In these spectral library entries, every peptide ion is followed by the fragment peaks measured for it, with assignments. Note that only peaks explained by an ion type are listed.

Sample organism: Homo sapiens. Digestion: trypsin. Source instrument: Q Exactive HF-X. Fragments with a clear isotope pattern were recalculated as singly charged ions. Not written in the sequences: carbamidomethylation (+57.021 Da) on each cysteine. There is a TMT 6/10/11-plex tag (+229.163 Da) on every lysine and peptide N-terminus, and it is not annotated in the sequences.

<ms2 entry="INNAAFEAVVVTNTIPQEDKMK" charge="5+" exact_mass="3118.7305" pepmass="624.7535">
<peak_mz>102.06 120.08 230.17 299.14 317.15 343.26 348.16 376.28 457.30 571.34 642.38 713.42 860.48 864.58 989.53 1060.56 1108.65 1159.63 1219.68 1236.71 1333.76</peak_mz>
<relInt>34 294 378 61 42 31 51 79 40 175 208 334 118 97 143 166 104 54 70 66 999</relInt>
<ion>"Imm-E" "Imm-F" "cleaved tag" "int. TNT-18" "int. TNT" "b1" "int. AFE" "y1" "b2" "b3" "b4" "b5" "b6" "y3" "b7" "b8" "y5" "b9" "y6-17" "y6" "y7"</ion>
</ms2>
How sure: 0.99

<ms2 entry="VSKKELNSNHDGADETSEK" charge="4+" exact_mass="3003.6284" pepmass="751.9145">
<peak_mz>110.07 230.17 329.24 376.28 505.32 592.35 693.40 804.43 937.47 1008.51 1065.53 1180.56 1259.83 1486.96 1573.99 1660.04 1688.03 1797.10 1807.07 1825.10 1923.10 1940.12 1980.12 1997.14 2040.19 2050.16 2068.19 2165.19 2183.21 2284.26 2294.23 2312.25 2395.29 2413.29</peak_mz>
<relInt>198 418 52 246 168 357 291 52 183 60 214 124 95 115 93 141 665 335 56 242 201 999 90 425 119 52 182 239 685 54 53 167 85 52</relInt>
<ion>"Imm-H" "cleaved tag" "b1" "y1" "y2" "y3" "y4" "y5-18" "y6" "y7" "y8" "y9" "b5" "b7" "b8" "a9" "b9" "a10" "b10-18" "b10" "b11-17" "b11" "b12-17" "b12" "a13" "b13-18" "b13" "b14-18" "b14" "a15" "b15-18" "b15" "b16-18" "b16"</ion>
</ms2>
How sure: 0.99

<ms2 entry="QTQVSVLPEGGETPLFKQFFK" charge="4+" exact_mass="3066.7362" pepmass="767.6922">
<peak_mz>102.06 120.08 199.11 227.10 230.17 284.12 341.15 358.23 376.28 459.28 470.19 523.35 569.33 587.34 670.41 686.41 755.43 773.44 798.47 844.51 854.50 872.51 985.59 1155.73 1302.80 1512.94 1613.99 1800.05 1857.07 1986.12 2083.17</peak_mz>
<relInt>58 109 277 237 578 127 79 153 252 179 90 155 177 614 135 358 999 784 131 121 254 463 214 165 223 840 210 99 389 169 513</relInt>
<ion>"Imm-E" "Imm-F" "int. TP" "int. PE" "cleaved tag" "int. PEG" "int. PEGG" "b1" "y1" "b2" "int. PEGGE" "y2" "b3-18" "b3" "y3" "b4" "b5-18" "b5" "y4" "a6" "b6-18" "b6" "b7" "y5" "y6" "y8" "y9" "y11" "y12" "y13" "y14"</ion>
</ms2>
How sure: 0.99

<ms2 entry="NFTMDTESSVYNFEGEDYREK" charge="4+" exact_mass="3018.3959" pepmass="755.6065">
<peak_mz>102.06 104.05 120.08 136.08 199.07 213.09 217.08 230.17 231.10 247.08 278.11 344.21 376.28 463.29 491.28 505.32 574.32 592.33 705.36 723.37 824.49 838.40 921.44 939.45 939.51 1050.48 1068.49 1125.58 1224.54 1254.62 1401.69 1498.71 1515.74 1678.80 1777.87 1864.90 1951.93</peak_mz>
<relInt>269 131 300 620 167 55 70 999 76 67 168 190 309 75 216 123 179 511 78 261 780 458 137 192 83 87 67 302 126 160 301 83 321 668 91 73 70</relInt>
<ion>"Imm-E" "Imm-M" "Imm-F" "Imm-Y" "int. DT-18" "int. TE-18" "int. DT" "cleaved tag" "int. TE" "int. MD" "int. YN" "b1" "y1" "a2" "b2" "y2" "b3-18" "b3" "b4-18" "b4" "y4" "b5" "b6-18" "b6" "y5" "b7-18" "b7" "y7" "b9-18" "y8" "y9" "y10-17" "y10" "y11" "y12" "y13" "y14"</ion>
</ms2>
How sure: 0.99

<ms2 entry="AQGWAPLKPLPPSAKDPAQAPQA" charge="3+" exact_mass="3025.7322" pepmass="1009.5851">
<peak_mz>169.10 198.12 200.10 201.09 218.11 226.12 230.17 273.21 297.16 298.14 301.21 315.17 368.19 386.20 401.27 429.27 486.29 568.40 639.44 644.37 672.37 682.35 710.44 715.41 728.42 743.41 778.54 825.47 840.46 925.55 953.54 1282.81 1310.80 1407.86 1409.76 1492.94 1506.81 1520.94 1716.95 2345.40 2485.50 2513.49 2613.55 2641.55 2684.59 2712.59</peak_mz>
<relInt>30 31 52 40 58 165 542 64 58 58 135 362 48 58 27 117 94 98 33 106 205 32 39 38 52 334 63 315 29 34 75 213 999 98 31 355 166 521 31 361 32 79 75 202 39 100</relInt>
<ion>"int. AP" "int. PQ-28" "y2-18" "y2-17" "y2" "int. PQ" "cleaved tag" "a1" "y3-18" "y3-17" "b1" "y3" "y4-18" "y4" "a2" "b2" "b3" "int. PLK" "int. APLK" "a4" "b4" "y7" "int. PPSAK" "a5" "int. PSAKD" "b5" "int. PLKPL" "int. PPSAKD" "b6" "a7" "b7" "a8" "b8" "b9" "y12" "a10" "y13" "b10" "y15" "b16" "a18" "b18" "a19" "b19" "a20" "b20"</ion>
</ms2>
How sure: 0.99